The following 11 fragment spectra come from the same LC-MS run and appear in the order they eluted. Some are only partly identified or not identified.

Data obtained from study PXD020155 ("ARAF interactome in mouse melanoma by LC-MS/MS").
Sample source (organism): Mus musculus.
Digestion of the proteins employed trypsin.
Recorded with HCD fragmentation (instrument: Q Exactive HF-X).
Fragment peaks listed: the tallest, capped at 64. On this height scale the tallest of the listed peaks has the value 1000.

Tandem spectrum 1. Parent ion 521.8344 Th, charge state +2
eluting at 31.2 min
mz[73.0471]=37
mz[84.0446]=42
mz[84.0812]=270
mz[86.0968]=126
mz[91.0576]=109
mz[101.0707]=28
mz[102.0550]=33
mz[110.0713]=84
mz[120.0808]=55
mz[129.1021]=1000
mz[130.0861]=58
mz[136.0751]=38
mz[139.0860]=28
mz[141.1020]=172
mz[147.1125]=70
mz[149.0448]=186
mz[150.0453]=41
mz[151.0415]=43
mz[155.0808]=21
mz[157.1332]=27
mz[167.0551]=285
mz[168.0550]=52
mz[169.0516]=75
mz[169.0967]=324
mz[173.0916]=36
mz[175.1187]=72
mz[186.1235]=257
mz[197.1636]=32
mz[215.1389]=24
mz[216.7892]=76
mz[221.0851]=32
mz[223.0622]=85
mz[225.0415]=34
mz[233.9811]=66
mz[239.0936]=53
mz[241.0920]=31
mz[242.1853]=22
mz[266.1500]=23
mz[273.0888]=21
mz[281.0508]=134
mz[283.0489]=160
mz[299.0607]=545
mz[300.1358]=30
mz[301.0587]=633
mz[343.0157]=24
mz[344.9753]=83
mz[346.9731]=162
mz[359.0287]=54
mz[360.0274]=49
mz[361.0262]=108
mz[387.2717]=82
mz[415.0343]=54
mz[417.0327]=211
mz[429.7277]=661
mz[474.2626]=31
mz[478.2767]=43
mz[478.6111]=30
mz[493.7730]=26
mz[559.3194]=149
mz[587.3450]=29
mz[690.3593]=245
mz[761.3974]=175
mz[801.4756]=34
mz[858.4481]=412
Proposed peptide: KLTLLAQQK
Posterior probability: 0.90
Lower-ranked matches: none
Chemical formula: C47H87N13O13
Precursor error: -0.4 ppm
Annotated peaks: 129.1021 -> y1-H2O | 84.0812 -> imm. K-NH3 | 86.0968 -> imm. L/I | 147.1125 -> y1 | 130.0861 -> y1-NH3 | 84.0446 -> imm. Q-NH3 | 801.4756 -> y7 | 474.2626 -> y4 | 587.3450 -> y5 | 101.0707 -> imm. Q | 242.1853 -> b2

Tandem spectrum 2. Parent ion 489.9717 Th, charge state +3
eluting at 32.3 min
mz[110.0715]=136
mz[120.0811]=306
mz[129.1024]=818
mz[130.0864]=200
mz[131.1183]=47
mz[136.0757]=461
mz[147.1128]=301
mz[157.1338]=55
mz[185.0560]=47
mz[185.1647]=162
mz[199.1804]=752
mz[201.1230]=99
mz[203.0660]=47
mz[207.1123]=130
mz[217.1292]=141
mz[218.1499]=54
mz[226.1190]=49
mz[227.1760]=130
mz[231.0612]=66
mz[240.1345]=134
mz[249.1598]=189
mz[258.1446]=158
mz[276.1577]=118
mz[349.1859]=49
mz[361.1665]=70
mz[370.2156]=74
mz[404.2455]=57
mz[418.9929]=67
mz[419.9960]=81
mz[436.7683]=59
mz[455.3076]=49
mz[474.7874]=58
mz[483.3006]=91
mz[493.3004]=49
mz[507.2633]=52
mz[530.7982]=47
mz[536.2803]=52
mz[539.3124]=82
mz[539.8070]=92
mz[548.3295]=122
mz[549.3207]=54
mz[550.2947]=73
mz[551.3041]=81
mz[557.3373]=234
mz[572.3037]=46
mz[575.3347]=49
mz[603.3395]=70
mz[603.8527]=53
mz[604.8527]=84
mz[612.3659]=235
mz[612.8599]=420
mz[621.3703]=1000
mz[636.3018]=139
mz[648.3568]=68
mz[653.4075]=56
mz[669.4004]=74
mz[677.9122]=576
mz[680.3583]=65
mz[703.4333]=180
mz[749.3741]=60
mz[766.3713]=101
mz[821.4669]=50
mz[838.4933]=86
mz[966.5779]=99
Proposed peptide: LLQQIRLAQKEK
Posterior probability: 0.99
Lower-ranked matches: none
Chemical formula: C65H118N20O18
Precursor error: -0.0 ppm
Annotated peaks: 621.3703 -> y10++ | 129.1024 -> y1-H2O | 199.1804 -> a2 | 677.9122 -> y11++ | 612.8599 -> y10-NH3++ | 147.1128 -> y1 | 612.3659 -> y10-H2O++ | 557.3373 -> y9++ | 130.0864 -> y1-NH3 | 258.1446 -> y2-H2O | 227.1760 -> b2 | 548.3295 -> y9-H2O++ | 276.1577 -> y2 | 483.3006 -> b4 | 669.4004 -> y11-NH3++ | 603.3395 -> y5 | 436.7683 -> y7++ | 404.2455 -> y3

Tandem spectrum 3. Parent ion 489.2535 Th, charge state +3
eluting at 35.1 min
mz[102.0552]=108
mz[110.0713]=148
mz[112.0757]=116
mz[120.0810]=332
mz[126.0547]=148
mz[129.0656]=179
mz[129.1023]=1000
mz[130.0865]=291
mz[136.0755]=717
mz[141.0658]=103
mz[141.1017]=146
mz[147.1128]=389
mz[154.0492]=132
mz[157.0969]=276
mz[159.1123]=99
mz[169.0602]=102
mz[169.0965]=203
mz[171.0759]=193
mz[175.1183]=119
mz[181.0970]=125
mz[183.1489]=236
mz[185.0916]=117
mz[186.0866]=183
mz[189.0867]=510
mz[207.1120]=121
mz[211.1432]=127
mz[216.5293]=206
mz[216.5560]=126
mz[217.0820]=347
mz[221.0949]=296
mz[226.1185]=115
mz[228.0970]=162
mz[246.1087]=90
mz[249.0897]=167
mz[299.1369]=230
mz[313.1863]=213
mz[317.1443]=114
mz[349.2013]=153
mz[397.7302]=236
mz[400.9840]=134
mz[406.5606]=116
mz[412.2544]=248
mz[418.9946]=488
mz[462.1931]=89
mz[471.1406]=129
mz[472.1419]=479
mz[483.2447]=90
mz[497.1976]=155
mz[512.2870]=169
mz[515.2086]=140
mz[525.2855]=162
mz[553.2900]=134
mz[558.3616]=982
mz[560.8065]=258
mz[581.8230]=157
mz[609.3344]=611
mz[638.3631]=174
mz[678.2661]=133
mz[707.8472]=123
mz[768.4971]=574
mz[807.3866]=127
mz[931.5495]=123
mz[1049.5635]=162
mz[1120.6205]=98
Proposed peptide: M[Oxidation]TPAYEIRAVGNK
Posterior probability: 0.90
Lower-ranked matches: none
Chemical formula: C63H104N18O20S
Precursor error: -0.6 ppm
Annotated peaks: 129.1023 -> y1-H2O | 136.0755 -> imm. Y | 609.3344 -> y11++ | 147.1128 -> y1 | 221.0949 -> a2 | 130.0865 -> y1-NH3 | 560.8065 -> y10++ | 249.0897 -> b2 | 1049.5635 -> y9 | 525.2855 -> y9++ | 185.0916 -> b2-CH4SO | 406.5606 -> y11+++ | 102.0552 -> imm. E | 1120.6205 -> y10 | 483.2447 -> p-H2O+++

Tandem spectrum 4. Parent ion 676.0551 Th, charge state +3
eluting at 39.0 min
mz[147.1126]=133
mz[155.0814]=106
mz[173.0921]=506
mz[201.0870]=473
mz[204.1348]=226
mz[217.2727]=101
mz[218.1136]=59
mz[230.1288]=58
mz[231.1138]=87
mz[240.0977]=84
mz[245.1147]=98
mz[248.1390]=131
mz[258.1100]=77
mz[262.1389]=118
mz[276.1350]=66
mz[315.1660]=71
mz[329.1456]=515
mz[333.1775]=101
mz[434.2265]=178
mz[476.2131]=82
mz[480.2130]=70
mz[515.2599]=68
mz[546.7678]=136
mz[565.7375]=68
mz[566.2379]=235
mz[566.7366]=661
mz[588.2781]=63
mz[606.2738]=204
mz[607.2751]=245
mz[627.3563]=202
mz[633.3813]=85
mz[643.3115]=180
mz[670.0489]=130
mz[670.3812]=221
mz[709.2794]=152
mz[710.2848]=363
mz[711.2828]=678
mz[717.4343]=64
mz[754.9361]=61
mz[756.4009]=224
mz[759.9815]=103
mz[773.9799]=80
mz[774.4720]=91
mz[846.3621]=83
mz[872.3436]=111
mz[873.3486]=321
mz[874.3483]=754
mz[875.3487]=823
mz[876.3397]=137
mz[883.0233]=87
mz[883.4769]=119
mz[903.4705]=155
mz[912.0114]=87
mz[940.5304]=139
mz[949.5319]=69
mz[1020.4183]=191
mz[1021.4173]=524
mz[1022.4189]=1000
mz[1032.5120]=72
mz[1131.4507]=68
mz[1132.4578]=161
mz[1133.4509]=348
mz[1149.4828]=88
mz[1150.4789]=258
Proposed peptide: RIATIVPRTEKPALSMDK
Posterior probability: 0.90
Lower-ranked matches: none
Chemical formula: C88H156N26O26S
Precursor error: +1.5 ppm
Annotated peaks: 670.3812 -> p-NH3+++ | 940.5304 -> b17++ | 147.1126 -> y1 | 670.0489 -> p-H2O+++ | 262.1389 -> y2 | 245.1147 -> y2-NH3 | 883.0233 -> b16++ | 633.3813 -> b11++ | 773.9799 -> b14++ | 480.2130 -> y4 | 717.4343 -> b13++
Looks chimeric with: KPM[Oxidation]SQEEM[Oxidation]EFIQRGGPE, 3+, precursor 675.64. Ions: 515.2599 -> y5 | 588.2781 -> b5 | 756.4009 -> y7 | 846.3621 -> b7 | 903.4705 -> y8 | 1032.5120 -> y9

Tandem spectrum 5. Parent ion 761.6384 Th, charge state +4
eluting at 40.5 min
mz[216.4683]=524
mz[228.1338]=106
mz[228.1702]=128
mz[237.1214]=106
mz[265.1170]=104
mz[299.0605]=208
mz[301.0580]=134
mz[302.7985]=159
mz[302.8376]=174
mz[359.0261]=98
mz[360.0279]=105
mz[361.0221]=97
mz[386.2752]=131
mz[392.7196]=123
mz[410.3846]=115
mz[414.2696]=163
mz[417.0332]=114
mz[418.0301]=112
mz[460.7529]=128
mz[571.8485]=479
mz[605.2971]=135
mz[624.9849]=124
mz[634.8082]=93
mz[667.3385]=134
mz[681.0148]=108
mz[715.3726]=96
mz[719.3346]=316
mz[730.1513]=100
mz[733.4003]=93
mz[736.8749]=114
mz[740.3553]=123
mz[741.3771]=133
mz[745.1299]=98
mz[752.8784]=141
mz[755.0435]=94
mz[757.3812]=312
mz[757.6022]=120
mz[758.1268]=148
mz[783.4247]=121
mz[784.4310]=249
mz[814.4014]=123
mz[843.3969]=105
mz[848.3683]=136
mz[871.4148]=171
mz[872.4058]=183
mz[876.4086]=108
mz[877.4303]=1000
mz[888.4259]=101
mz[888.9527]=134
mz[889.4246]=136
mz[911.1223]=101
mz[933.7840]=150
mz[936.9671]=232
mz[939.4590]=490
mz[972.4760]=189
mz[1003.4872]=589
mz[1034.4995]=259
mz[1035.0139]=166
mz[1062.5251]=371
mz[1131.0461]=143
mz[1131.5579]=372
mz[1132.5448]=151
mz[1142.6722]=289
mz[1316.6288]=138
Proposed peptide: KVSVPSGQHGGPTTLLSEHQGGGLNTGANSR
Posterior probability: 0.90
Lower-ranked matches: none
Chemical formula: C126H207N43O45
Precursor error: +0.5 ppm
Annotated peaks: 877.4303 -> y27+++ | 1003.4872 -> y11 | 939.4590 -> y29+++ | 1131.5579 -> y12 | 1062.5251 -> y22++ | 719.3346 -> y7 | 757.3812 -> p-NH3++++ | 972.4760 -> y30+++ | 872.4058 -> y9-NH3 | 414.2696 -> b4 | 1131.0461 -> y23++ | 605.2971 -> y6 | 667.3385 -> b14++ | 386.2752 -> a4 | 228.1702 -> b2 | 460.7529 -> b9++ | 814.4014 -> y8-H2O | 783.4247 -> b8 | 681.0148 -> b20+++ | 228.1338 -> int. LN | 715.3726 -> b15-NH3++ | 634.8082 -> y13++

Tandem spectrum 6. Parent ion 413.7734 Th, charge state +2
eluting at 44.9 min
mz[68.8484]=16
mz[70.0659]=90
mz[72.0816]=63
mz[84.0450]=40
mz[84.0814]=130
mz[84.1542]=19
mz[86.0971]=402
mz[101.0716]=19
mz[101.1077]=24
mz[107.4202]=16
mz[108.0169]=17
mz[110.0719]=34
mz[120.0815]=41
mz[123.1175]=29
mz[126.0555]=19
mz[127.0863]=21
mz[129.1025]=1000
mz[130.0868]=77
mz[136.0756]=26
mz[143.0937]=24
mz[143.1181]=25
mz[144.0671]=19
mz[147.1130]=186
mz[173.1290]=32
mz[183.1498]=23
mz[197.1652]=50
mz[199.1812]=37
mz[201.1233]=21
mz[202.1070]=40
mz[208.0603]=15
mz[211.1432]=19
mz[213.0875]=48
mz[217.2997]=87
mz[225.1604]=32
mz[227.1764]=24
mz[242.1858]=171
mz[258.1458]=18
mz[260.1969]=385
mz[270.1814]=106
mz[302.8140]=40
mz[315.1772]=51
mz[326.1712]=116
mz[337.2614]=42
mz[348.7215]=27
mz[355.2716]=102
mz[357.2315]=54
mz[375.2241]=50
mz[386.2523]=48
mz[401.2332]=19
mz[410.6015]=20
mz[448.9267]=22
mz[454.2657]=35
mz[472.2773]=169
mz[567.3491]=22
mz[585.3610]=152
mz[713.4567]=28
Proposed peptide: LKLPDLK
Posterior probability: 0.99
Lower-ranked matches: none
Chemical formula: C39H71N9O10
Precursor error: -0.2 ppm
Annotated peaks: 129.1025 -> y1-H2O | 86.0971 -> imm. L/I | 260.1969 -> y2 | 147.1130 -> y1 | 242.1858 -> b2 | 472.2773 -> y4 | 585.3610 -> y5 | 84.0814 -> imm. K-NH3 | 326.1712 -> int. LPD | 355.2716 -> b3 | 70.0659 -> imm. P | 130.0868 -> y1-NH3 | 357.2315 -> y6++ | 375.2241 -> y3 | 213.0875 -> int. PD | 337.2614 -> b3-H2O | 454.2657 -> y4-H2O | 225.1604 -> b2-NH3 | 713.4567 -> y6 | 348.7215 -> y6-NH3++ | 101.1077 -> imm. K | 183.1498 -> int. LP-CO | 567.3491 -> b5 | 211.1432 -> int. LP

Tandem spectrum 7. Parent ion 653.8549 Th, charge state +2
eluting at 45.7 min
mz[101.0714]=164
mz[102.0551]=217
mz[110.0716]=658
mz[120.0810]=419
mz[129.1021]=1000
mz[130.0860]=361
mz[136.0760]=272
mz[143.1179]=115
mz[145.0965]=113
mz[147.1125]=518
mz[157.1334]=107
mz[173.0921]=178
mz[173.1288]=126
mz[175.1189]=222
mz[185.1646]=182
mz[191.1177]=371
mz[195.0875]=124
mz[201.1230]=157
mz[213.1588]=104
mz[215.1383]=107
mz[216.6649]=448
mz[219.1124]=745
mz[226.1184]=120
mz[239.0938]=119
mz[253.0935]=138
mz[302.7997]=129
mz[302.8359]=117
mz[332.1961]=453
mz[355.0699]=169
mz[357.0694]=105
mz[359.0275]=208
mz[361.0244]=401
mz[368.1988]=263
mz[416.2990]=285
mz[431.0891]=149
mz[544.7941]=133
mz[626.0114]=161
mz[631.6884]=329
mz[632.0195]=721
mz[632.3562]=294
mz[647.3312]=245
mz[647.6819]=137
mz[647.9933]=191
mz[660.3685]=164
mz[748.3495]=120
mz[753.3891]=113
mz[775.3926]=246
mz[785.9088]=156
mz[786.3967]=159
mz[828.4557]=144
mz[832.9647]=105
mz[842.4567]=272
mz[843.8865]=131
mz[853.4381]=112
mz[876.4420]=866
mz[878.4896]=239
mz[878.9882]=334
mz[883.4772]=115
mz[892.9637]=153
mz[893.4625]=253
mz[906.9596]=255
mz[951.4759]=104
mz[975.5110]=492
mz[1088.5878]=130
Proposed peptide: AFIVTDEDIRK
Posterior probability: 0.99
Lower-ranked matches: none
Chemical formula: C58H95N15O19
Precursor error: +1.8 ppm
Annotated peaks: 129.1021 -> y1-H2O | 876.4420 -> y7 | 219.1124 -> b2 | 147.1125 -> y1 | 975.5110 -> y8 | 332.1961 -> b3 | 120.0810 -> imm. F | 191.1177 -> a2 | 130.0860 -> y1-NH3 | 416.2990 -> y3 | 775.3926 -> y6 | 647.3312 -> b6 | 102.0551 -> imm. E | 660.3685 -> y5 | 544.7941 -> y9++ | 1088.5878 -> y9

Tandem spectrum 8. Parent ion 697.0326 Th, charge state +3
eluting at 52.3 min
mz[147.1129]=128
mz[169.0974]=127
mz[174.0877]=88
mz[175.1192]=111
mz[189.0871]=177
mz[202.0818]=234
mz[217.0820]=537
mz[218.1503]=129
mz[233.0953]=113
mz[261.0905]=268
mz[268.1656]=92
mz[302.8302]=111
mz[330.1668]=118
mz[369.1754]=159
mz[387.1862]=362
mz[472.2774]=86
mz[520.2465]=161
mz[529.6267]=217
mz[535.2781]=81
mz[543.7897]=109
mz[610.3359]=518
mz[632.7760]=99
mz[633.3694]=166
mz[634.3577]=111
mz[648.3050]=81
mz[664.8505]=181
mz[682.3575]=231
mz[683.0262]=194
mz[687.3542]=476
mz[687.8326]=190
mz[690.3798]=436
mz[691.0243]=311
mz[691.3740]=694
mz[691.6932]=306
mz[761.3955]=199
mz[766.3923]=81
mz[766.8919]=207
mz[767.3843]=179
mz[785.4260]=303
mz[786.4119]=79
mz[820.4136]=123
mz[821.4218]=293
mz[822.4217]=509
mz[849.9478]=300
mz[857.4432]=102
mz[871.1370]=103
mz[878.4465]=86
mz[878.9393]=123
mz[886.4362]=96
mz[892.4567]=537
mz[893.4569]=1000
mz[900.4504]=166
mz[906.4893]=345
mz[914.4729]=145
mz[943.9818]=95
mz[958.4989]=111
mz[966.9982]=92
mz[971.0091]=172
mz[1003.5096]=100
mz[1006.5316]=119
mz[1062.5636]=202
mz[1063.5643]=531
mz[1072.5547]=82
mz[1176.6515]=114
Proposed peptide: MEIEGRTIRLELQGSNSR
Posterior probability: 0.90
Lower-ranked matches: none
Chemical formula: C85H149N29O30S
Precursor error: +0.7 ppm
Annotated peaks: 610.3359 -> y16+++ | 906.4893 -> y16-NH3++ | 691.0243 -> p-H2O+++ | 785.4260 -> b13++ | 849.9478 -> y15-NH3++ | 261.0905 -> b2 | 761.3955 -> y7 | 664.8505 -> b11++ | 971.0091 -> y17-NH3++ | 520.2465 -> y5 | 914.4729 -> b16++ | 233.0953 -> a2 | 175.1192 -> y1 | 543.7897 -> b9++ | 857.4432 -> b15++ | 1003.5096 -> y9 | 535.2781 -> b9-NH3++ | 648.3050 -> y6

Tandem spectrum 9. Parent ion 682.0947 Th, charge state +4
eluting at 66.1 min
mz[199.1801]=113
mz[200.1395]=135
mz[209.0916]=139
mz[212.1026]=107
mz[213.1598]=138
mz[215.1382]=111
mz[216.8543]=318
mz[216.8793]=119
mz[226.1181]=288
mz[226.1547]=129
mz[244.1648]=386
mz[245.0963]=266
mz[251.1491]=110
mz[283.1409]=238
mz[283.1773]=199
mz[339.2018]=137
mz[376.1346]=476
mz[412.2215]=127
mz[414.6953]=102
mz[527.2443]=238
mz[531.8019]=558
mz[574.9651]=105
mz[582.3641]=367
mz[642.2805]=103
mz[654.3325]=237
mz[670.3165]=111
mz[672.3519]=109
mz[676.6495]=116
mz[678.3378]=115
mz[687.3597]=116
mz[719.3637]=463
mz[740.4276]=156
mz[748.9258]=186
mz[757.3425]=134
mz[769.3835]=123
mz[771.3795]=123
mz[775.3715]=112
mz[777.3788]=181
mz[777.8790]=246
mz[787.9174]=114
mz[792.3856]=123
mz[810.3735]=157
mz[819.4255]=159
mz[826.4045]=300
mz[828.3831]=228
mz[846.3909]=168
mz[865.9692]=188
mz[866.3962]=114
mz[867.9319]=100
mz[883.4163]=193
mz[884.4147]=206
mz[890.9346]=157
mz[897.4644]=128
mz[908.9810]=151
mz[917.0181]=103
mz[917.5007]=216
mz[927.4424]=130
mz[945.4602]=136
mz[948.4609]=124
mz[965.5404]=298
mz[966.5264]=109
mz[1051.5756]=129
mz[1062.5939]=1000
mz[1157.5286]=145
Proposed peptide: AAASAQTSSAVETLPMM[Oxidation]PPQSAPIQPK
Posterior probability: 0.45
Lower-ranked matches: AAASAQTSSAVETLPM[Oxidation]MPPQSAPIQPK, 0.45
The site of the modification is ambiguous.
Annotated peaks (first sequence): 1062.5939 -> y10 | 531.8019 -> y10++ | 376.1346 -> int. PMM[Oxidation] | 719.3637 -> y13++ | 244.1648 -> y2 | 582.3641 -> y5 | 965.5404 -> y9 | 283.1409 -> b4-H2O | 828.3831 -> b10-H2O | 846.3909 -> b10 | 740.4276 -> y7 | 1157.5286 -> b13-H2O | 339.2018 -> int. PIQ | 945.4602 -> b11 | 757.3425 -> b9-H2O | 927.4424 -> b11-H2O | 226.1547 -> y2-H2O | 687.3597 -> y13-CH4SO++ | 670.3165 -> b8-H2O

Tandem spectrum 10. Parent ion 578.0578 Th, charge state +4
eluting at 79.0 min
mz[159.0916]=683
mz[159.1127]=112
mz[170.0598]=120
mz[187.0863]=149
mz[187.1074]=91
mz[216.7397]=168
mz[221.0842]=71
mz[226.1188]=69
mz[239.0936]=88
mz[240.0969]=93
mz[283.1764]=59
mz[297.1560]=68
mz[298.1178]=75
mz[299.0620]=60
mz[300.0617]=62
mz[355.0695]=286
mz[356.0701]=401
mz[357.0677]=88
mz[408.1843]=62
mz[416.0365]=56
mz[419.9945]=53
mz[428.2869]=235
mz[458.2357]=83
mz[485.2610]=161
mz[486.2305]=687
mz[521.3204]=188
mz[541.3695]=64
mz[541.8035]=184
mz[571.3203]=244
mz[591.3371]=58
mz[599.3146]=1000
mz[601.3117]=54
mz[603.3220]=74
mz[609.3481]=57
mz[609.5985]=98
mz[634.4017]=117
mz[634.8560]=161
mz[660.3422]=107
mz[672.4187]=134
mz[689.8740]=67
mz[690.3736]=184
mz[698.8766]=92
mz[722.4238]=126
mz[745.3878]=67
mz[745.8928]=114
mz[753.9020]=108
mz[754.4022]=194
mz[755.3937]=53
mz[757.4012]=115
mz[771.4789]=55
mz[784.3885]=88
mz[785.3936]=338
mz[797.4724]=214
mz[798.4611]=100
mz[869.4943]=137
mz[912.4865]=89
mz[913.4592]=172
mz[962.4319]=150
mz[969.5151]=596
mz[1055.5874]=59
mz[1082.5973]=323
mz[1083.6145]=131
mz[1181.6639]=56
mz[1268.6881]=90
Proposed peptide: RAEEIWQQSVIGDYLARFK
Posterior probability: 0.99
Lower-ranked matches: none
Chemical formula: C105H161N29O30
Precursor error: +2.5 ppm
Annotated peaks: 599.3146 -> b5 | 486.2305 -> b4 | 159.0916 -> imm. W | 969.5151 -> y8 | 785.3936 -> b6 | 1082.5973 -> y9 | 571.3203 -> a5 | 797.4724 -> y6 | 754.4022 -> y13-NH3++ | 521.3204 -> y4 | 541.8035 -> y9++ | 690.3736 -> y12-NH3++ | 913.4592 -> b7 | 634.8560 -> y11++ | 485.2610 -> y8++ | 634.4017 -> y5 | 757.4012 -> a6 | 159.1127 -> int. SV-CO | 753.9020 -> y13-H2O++ | 698.8766 -> y12++ | 187.1074 -> int. SV | 1268.6881 -> y11 | 912.4865 -> y7 | 458.2357 -> a4 | 689.8740 -> y12-H2O++ | 591.3371 -> y10++ | 1181.6639 -> y10

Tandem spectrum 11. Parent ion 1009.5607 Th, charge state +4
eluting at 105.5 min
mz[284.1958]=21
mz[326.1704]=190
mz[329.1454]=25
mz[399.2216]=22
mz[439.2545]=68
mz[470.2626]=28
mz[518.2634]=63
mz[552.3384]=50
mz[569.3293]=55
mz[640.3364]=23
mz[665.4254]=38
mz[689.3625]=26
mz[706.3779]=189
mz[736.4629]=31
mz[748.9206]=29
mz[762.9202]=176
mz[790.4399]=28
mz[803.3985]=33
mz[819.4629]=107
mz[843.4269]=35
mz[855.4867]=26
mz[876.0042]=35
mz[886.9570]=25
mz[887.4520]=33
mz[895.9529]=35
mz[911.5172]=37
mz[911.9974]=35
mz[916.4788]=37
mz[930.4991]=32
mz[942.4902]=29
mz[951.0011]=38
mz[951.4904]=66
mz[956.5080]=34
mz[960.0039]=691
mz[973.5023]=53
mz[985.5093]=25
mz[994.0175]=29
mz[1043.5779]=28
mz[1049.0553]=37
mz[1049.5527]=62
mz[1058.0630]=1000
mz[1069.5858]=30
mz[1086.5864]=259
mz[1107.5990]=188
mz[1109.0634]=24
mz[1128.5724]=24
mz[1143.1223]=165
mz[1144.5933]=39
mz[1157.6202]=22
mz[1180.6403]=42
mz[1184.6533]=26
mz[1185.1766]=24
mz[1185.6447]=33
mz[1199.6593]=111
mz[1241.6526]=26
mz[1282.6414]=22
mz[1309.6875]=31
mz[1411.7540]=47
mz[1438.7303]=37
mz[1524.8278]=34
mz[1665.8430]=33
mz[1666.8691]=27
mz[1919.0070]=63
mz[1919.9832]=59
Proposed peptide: GILDAVKEM[Oxidation]IPLDLLLAVPVPGVNIEEHLQLRQEEK
Posterior probability: 0.99
Lower-ranked matches: none
Chemical formula: C181H304N46O55S
Precursor error: +0.3 ppm
Annotated peaks: 1058.0630 -> y18++ | 960.0039 -> y16++ | 1086.5864 -> b10 | 326.1704 -> int. PLD | 706.3779 -> b13++ | 1107.5990 -> y19++ | 762.9202 -> b14++ | 1143.1223 -> y20++ | 1199.6593 -> y21++ | 819.4629 -> b15++ | 439.2545 -> int. IPLD | 951.4904 -> y16-NH3++ | 518.2634 -> int. KEM[Oxidation]I | 1919.0070 -> y16 | 1049.5527 -> y18-NH3++ | 569.3293 -> b6 | 973.5023 -> b9 | 552.3384 -> int. PLDLL | 1411.7540 -> b13 | 1180.6403 -> y9 | 951.0011 -> y16-H2O++ | 665.4254 -> int. PLDLLL | 1438.7303 -> y11 | 1049.0553 -> y18-H2O++ | 911.5172 -> b17++ | 876.0042 -> b16++ | 1524.8278 -> b14 | 1665.8430 -> y13 | 930.4991 -> y7 | 1309.6875 -> y10 | 1043.5779 -> y8 | 470.2626 -> b5 | 689.3625 -> y5 | 640.3364 -> y16+++ | 399.2216 -> b4 | 284.1958 -> b3